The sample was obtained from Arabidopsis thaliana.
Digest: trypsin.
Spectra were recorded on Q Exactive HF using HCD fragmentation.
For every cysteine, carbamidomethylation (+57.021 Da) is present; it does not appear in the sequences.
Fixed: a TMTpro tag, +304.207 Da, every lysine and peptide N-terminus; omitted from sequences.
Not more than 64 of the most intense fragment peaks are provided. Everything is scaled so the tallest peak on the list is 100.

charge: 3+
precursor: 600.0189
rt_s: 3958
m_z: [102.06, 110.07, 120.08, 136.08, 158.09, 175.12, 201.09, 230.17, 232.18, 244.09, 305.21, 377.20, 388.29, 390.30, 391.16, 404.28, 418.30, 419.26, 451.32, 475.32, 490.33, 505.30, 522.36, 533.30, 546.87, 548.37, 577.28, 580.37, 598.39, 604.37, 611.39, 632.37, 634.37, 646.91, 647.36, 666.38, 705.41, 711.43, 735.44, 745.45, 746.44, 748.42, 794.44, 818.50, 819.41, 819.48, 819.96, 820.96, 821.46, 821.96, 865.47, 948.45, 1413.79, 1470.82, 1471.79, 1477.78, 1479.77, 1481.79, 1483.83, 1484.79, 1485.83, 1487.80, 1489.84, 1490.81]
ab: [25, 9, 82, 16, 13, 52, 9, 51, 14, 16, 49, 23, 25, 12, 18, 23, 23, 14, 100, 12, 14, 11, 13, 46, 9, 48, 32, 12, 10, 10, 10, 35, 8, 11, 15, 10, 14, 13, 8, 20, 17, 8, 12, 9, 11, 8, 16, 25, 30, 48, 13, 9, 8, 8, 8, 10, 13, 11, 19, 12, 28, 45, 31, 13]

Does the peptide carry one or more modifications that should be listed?
No modification to report.

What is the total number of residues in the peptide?
10 residues in total.

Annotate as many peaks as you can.
y1 175.12 | intact tag 305.21 | y5 577.28 | imm E 102.06 | b1 418.30 | y3 377.20 | b3^2 490.33 | b7^2 711.43 | y1-17 158.09 | a1 390.30 | y7 819.41 | b6^2 646.91 | b5^2 611.39 | y8 948.45 | b4^2 546.87

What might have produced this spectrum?
1. IKEIEAEMAR	99%

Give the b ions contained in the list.
b1, b3, b4, b5, b6 and b7.

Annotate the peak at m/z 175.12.
Ion: y1. m/z: 175.12. Corresponds to the last residue (R), charge 1+.

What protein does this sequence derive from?
Developmentally-regulated G-protein 1 (DRG1, Q9LQK0), residues 7 to 16; number of other genes with the same peptide: 5.

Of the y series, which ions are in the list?
y1, y3, y5, y7 and y8.